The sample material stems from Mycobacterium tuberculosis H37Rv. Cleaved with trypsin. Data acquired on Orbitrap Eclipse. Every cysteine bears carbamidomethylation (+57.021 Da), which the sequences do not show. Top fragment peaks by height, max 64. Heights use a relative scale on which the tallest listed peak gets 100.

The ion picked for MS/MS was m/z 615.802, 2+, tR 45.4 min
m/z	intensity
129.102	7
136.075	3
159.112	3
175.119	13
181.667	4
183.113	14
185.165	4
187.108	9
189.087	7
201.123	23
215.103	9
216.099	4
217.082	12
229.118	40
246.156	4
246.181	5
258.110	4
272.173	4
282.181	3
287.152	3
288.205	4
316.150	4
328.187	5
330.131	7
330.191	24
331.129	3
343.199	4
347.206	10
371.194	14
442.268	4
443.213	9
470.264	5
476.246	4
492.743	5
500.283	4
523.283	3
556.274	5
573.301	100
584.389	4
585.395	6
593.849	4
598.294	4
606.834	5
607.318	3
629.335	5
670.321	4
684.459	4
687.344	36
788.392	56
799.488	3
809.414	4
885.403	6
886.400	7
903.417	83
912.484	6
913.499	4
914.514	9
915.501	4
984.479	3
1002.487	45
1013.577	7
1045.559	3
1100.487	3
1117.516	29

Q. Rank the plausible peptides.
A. LDVDTNPETAR - near certain, 99%

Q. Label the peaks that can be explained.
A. 573.301 is y5, 903.417 is y8, 788.392 is y7, 1002.487 is y9, 229.118 is b2, 687.344 is y6, 1117.516 is y10, 201.123 is a2, 175.119 is y1, 217.082 is internal-DT, 347.206 is y3, 215.103 is internal-DV, 187.108 is internal-DV-CO, 443.213 is b4, 330.131 is internal-DVD, 189.087 is internal-DT-CO, 886.400 is y8-NH3, 885.403 is y8-H2O, 328.187 is b3, 492.743 is y9-H2O 2+, 556.274 is y5-NH3, 670.321 is y6-NH3, 216.099 is internal-TN, 316.150 is internal-VDT, 476.246 is y4, 246.156 is y2, 287.152 is y5 2+, 984.479 is y9-H2O, 1100.487 is y10-NH3

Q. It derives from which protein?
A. Thioredoxin (trxA, P9WG67), residues 63 to 73.